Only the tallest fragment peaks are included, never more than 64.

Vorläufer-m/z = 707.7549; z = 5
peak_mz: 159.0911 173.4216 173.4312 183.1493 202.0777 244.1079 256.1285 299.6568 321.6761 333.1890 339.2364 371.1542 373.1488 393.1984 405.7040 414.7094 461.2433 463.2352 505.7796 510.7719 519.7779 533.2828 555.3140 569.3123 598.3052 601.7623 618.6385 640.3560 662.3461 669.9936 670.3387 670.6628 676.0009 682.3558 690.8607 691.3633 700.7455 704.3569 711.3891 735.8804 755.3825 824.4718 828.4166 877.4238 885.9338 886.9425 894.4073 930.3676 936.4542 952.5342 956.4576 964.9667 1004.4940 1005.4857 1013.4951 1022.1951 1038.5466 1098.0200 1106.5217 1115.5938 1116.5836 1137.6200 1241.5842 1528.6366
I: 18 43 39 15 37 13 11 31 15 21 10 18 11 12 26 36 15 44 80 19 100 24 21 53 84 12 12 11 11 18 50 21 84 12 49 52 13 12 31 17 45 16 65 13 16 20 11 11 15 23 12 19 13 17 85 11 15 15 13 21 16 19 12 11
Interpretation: RVNYHTGPIVWGEPGTN[Deamidated]GQHAFYQLIHQGTR (probable) / RVNYHTGPIVWGEPGTNGQ[Deamidated]HAFYQLIHQGTR (unlikely)
Share of listed intensity explained: 73% | Bonds covered: 20 of 30 | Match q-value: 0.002
Ion assignments, assuming the first: {"y3": 333.1890, "y4": 461.2433, "y5": 598.3052, "y5 2+": 299.6568, "y6": 711.3891, "y7": 824.4718, "y8": 952.5342, "y9": 1115.5938, "y12 2+": 735.8804, "y15 2+": 885.9338, "y16 2+": 936.4542, "y17 2+": 964.9667, "y18 2+": 1013.4951, "y18 3+": 676.0009, "y20 2+": 1106.5217, "b4": 533.2828, "b5": 670.3387, "b7": 828.4166, "b7 2+": 414.7094, "b8 2+": 463.2352, "b9": 1038.5466, "b9 2+": 519.7779, "b10": 1137.6200, "b10 2+": 569.3123, "b11 2+": 662.3461, "b12 2+": 690.8607, "b13 2+": 755.3825, "y15-NH3 2+": 877.4238, "y17-NH3 2+": 956.4576, "y18-H2O 2+": 1004.4940, "y20-NH3 2+": 1098.0200, "b7-H2O 2+": 405.7040, "b9-H2O 2+": 510.7719, "b12-NH3 2+": 682.3558, "prec-NH3 5+": 704.3569, "internal WG": 244.1079, "internal TGP": 256.1285, "internal PGTN[Deamidated]": 371.1542, "internal WGE": 373.1488, "immonium W": 159.0911, "b12 2+ iso1": 691.3633}

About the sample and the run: The digesting enzyme was trypsin. Measured on Orbitrap Fusion (HCD).